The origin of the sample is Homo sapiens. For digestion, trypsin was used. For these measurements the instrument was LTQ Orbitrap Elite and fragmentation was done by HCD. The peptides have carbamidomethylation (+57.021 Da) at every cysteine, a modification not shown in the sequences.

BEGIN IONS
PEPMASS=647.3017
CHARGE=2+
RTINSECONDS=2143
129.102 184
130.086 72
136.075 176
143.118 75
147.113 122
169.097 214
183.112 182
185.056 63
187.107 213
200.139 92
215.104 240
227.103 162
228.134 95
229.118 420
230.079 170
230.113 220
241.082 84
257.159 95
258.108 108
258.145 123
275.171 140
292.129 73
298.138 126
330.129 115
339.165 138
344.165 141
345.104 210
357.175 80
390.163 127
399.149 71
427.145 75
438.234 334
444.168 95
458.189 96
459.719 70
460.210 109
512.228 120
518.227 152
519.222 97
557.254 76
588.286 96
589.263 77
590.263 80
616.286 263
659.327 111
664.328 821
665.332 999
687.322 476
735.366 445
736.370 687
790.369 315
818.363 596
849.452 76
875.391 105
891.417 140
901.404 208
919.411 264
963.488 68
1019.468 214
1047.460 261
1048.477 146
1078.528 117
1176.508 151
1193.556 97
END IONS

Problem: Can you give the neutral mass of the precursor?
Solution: A neutral mass of 1292.589 Da follows from (m/z − 1.00728) × 2.

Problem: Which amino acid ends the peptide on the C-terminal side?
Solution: Residue: valine (V).

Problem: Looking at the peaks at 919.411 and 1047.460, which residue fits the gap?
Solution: The difference is 128.049, which corresponds to glutamine (Q), residue mass 128.059.

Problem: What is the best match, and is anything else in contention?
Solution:
1. ARMQEAMTQEV	99%

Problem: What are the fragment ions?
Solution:
229.118,y2-H2O+
344.165,b6++
357.175,y3-H2O+
460.210,b8++
589.263,y5-H2O+
616.286,b5+
659.327,a6+
687.322,b6+
790.369,a7+
818.363,b7+
891.417,a8+
901.404,b8-H2O+
919.411,b8+
1019.468,a9+
1047.460,b9+
1176.508,b10+